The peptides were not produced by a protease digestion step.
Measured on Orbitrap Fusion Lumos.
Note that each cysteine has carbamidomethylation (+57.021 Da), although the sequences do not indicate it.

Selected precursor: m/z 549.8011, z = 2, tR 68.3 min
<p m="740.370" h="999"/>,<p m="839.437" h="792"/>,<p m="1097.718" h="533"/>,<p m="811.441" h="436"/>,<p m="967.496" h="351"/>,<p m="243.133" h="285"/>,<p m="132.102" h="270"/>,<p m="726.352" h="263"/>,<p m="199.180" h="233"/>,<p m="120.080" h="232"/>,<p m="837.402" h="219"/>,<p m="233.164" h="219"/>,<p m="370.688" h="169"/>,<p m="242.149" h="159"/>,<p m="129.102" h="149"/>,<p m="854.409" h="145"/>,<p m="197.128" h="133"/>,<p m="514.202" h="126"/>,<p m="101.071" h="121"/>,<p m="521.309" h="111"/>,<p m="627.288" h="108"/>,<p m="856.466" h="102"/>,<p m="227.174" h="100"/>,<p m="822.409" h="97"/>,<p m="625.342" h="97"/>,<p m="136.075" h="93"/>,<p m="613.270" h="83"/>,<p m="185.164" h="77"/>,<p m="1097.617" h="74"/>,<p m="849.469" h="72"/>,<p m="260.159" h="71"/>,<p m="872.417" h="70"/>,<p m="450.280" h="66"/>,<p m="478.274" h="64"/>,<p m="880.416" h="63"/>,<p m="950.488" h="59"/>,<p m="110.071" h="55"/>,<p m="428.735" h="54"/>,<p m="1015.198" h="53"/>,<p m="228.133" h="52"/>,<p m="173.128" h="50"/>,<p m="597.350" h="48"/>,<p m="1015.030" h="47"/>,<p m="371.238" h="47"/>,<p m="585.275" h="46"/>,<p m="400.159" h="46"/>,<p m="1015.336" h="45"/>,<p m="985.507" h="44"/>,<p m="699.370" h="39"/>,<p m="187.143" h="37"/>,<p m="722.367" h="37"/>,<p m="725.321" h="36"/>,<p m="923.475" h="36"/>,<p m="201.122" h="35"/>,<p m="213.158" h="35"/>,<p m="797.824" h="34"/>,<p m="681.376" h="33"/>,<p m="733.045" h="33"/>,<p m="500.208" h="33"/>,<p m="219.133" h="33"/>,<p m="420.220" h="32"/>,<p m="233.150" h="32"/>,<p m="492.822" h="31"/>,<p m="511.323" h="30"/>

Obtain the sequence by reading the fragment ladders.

The precursor at m/z 549.8011 with charge 2+ has a neutral mass of 1097.588 Da.

y series from the C-terminal end, starting value H2O + H+ (19.018):
y1 132.102: +113.084 = L/I
y2 260.159: +128.057 = Q
y(n) 872.417: +612.258 = an open gap
y(n) 985.507: +113.090 = L/I
From the final y ion to the whole peptide (MH+): 113.09 = L/I

b-ion series, N-terminus onward, starting at 1.007 (a proton):
b2 227.174: +226.167 = maybe L/I + L/I
b4 478.274: +251.100 = maybe H + N; order not shown
b5 625.342: +147.068 = F
b6 740.370: +115.028 = D
b7 839.437: +99.067 = V
b8 967.496: +128.059 = Q
Difference between MH+ less water and the last b ion: 113.09 = L/I

Reading, N- to C-terminus: LL{251.100}FDVQL (unresolved stretches are given as masses). L = Leu or Ile.

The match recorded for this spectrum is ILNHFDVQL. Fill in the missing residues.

251.100 Da is NH, whose residues add up to 251.102.
The whole peptide comes to 1097.587 Da, against 1097.588 measured.

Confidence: near certain, 99%
Fragment assignments:
- 740.370: b6
- 839.437: b7
- 811.441: a7
- 967.496: b8
- 243.133: y2-NH3
- 132.102: y1
- 199.180: a2
- 120.080: immonium F
- 370.688: b6++
- 242.149: y2-H2O
- 854.409: y7-H2O
- 514.202: int NHFD
- 101.071: immonium Q
- 227.174: b2
- 822.409: b7-NH3
- 625.342: b5
- 260.159: y2
- 872.417: y7
- 450.280: a4
- 478.274: b4
- 110.071: immonium H
- 228.133: int LN
- 597.350: a5
- 400.159: int HFD
- 985.507: y8
- 420.220: b7++